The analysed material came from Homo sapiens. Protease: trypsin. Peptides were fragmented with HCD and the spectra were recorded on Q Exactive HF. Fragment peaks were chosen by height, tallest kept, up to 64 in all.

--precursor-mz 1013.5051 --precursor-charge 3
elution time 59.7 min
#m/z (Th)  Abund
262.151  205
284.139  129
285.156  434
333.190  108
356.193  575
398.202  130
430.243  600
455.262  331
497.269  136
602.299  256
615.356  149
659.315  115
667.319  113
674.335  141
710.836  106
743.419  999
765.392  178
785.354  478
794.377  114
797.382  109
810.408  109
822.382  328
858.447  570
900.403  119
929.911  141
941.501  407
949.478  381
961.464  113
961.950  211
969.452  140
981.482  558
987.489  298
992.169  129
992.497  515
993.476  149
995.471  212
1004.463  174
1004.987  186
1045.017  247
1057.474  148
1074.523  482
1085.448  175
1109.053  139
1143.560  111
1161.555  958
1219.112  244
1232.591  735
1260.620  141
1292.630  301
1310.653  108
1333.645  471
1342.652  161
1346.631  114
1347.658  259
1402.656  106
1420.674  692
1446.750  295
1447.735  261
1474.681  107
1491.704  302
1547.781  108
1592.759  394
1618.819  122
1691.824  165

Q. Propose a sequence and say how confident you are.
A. GVQAVM[Oxidation]GYKPGSGVVTASTASSEN[Deamidated]GAGKPWK (almost certain)

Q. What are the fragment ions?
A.
333.190: y2
430.243: y3
615.356: y5
743.419: y7
858.447: y8
987.489: y9
1074.523: y10
1161.555: y11
1232.591: y12
1333.645: y13
667.319: y13++
1420.674: y14
710.836: y14++
1491.704: y15
1592.759: y16
1691.824: y17
1045.017: y22++
1109.053: y23++
1219.112: y25++
1292.630: y26++
285.156: b3
356.193: b4
455.262: b5
602.299: b6
659.315: b7
822.382: b8
1347.658: b14
674.335: b14++
1446.750: b15
1547.781: b16
1618.819: b17
1057.474: y10-NH3
1143.560: y11-H2O
1402.656: y14-H2O
1474.681: y15-NH3
1260.620: y26-CH4SO++
765.392: b16-H2O++
992.169: precursor-CH4SO+++
284.139: int. PW
398.202: int. PGSGV
497.269: int. PGSGVV